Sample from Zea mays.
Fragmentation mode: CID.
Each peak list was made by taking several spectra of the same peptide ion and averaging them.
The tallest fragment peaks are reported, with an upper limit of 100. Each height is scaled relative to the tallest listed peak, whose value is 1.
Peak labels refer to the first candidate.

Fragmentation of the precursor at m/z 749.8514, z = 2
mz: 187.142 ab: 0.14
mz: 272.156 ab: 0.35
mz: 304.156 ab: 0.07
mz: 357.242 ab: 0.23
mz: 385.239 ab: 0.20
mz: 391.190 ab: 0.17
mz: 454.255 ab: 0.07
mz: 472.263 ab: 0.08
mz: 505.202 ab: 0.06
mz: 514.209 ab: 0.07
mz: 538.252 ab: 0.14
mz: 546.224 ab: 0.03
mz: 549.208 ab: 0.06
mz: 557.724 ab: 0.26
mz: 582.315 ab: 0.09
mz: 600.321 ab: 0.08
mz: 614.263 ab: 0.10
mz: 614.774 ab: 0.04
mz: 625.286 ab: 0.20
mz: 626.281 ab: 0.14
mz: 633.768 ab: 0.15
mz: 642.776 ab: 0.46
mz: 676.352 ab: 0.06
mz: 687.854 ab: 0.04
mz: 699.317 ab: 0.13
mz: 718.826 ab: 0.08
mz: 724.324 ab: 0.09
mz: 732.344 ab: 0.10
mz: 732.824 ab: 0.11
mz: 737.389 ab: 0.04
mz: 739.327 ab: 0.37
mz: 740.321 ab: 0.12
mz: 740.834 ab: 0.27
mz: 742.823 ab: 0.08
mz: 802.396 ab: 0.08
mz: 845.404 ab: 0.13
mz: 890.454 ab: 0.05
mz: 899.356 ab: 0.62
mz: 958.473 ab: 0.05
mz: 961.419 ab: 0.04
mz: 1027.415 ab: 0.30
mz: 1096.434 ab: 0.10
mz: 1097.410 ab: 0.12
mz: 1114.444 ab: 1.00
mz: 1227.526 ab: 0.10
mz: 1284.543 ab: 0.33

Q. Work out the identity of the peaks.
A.
- y9, 1114.444
- y7, 899.356
- y11++, 642.776
- y6, 739.327
- b3, 272.156
- y11, 1284.543
- y8, 1027.415
- precursor-H2O++, 740.834
- y9++, 557.724
- a4, 357.242
- y5, 625.286
- b4, 385.239
- y3, 391.190
- y11-H2O++, 633.768
- a2, 187.142
- y4, 538.252
- y5 M+1, 626.281
- y12++, 699.317
- y9-NH3, 1097.410
- y6 M+1, 740.321
- y10++, 614.263
- y10, 1227.526
- y9-H2O, 1096.434
- b6-H2O, 582.315
- b6, 600.321
- b5, 472.263
- y2, 304.156
- b5-H2O, 454.255
- y8++, 514.209
- y8-H2O++, 505.202
- y9-NH3++, 549.208
- y10++ M+1, 614.774
- b9, 961.419

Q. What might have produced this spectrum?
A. TIGISQC(cam)NSFSER
Reliability: firm, 99%

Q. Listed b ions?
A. b3, b4, b5, b6 and b9.